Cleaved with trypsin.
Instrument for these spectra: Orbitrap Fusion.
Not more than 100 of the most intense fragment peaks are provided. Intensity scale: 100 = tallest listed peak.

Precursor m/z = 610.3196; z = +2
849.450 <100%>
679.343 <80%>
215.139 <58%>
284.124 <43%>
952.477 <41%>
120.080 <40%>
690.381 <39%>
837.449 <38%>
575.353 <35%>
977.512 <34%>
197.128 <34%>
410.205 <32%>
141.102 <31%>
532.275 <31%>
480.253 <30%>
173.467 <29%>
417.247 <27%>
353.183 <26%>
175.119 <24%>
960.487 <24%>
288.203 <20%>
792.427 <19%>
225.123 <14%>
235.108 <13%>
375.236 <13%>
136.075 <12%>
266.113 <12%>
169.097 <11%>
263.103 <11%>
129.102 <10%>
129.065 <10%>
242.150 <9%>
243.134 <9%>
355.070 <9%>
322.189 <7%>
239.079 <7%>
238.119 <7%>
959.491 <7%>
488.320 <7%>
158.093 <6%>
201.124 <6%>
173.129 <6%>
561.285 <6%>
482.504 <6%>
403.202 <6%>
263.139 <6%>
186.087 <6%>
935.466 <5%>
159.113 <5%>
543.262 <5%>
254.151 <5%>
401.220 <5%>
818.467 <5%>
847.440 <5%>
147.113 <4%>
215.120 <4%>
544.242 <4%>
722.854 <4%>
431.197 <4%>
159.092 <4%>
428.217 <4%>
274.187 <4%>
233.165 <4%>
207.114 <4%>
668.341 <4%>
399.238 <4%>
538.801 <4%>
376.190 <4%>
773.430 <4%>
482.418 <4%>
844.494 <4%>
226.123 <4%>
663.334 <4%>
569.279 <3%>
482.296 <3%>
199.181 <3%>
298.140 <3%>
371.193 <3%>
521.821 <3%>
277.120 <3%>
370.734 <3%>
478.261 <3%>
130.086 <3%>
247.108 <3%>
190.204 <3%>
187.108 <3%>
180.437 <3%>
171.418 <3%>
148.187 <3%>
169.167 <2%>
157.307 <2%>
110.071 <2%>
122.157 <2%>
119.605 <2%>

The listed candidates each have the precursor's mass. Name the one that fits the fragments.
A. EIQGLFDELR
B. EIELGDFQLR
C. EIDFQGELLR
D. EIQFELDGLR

Pick A, EIQGLFDELR. How many b and y ions match? 11 for A, 4 for B, 4 for C and 6 for D.

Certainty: 0.99
Peak labels: 175.119 = y1 | 288.203 = y2 | 417.247 = y3 | 532.275 = y4 | 679.343 = y5 | 792.427 = y6 | 849.450 = y7 | 977.512 = y8 | 243.134 = b2 | 371.193 = b3 | 428.217 = b4 | 158.093 = y1-NH3 | 399.238 = y3-H2O | 959.491 = y8-H2O | 960.487 = y8-NH3 | 480.253 = y8-H2O(2+) | 225.123 = b2-H2O | 353.183 = b3-H2O | 410.205 = b4-H2O | 215.139 = a2 | 186.087 = int(QG) | 235.108 = int(FD-CO) | 242.150 = int(IQ) | 263.103 = int(FD) | 376.190 = int(LFD) | 120.080 = F immonium